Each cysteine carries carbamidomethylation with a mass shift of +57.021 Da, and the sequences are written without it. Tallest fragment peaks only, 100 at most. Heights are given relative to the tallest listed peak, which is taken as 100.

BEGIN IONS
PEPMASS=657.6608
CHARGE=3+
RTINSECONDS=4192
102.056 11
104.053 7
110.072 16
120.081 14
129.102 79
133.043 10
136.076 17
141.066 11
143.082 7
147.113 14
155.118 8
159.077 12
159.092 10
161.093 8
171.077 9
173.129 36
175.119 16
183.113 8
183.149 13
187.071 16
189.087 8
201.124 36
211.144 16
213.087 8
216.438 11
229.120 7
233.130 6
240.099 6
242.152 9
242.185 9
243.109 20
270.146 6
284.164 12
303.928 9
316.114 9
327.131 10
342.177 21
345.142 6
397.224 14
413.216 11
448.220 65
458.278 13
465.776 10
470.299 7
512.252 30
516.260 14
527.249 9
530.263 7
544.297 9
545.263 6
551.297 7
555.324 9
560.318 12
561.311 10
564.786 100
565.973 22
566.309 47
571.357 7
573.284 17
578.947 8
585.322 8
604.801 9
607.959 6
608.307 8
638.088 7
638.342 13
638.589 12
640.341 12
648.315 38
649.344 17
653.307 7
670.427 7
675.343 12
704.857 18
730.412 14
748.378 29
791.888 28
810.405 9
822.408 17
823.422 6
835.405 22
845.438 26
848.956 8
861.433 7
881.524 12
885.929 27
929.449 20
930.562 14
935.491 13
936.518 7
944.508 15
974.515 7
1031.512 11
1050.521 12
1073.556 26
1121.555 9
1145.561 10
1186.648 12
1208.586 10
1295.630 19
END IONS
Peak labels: imm. E at 102.056, imm. F at 120.081, y1-H2O at 129.102, y1 at 147.113, a2 at 173.129, b2-H2O at 183.113, b2 at 201.124, b3-H2O at 284.164, b6-H2O at 545.263, y4 at 560.318, y10++ at 604.801, y11++ at 648.315, y5 at 675.343, y12++ at 704.857, y13++ at 748.378, y14++ at 791.888, y6 at 822.408, y15++ at 835.405, y16++ at 885.929, y17++ at 929.449, y7 at 935.491, y8 at 1050.521, y9 at 1121.555, y10 at 1208.586, y11 at 1295.630
First choice: LSTSSSISSADLFDEQRK - very high
Mods: none; Elemental formula: C82H135N23O33; Theoretical neutral mass: 1969.9593 Da; Precursor error: +0.7 ppm; Source protein: ADP-ribosylation factor GTPase-activating protein 3 (Arfgap3, Q9D8S3); Taxon: Mus musculus; Observed mass: 1969.961 Da

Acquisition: Sample organism: Mus musculus. Sample conditions: genotype: wild type; health: healthy. enzyme=trypsin. Mass spectrometer: Q Exactive HF-X. Fragmentation method: HCD.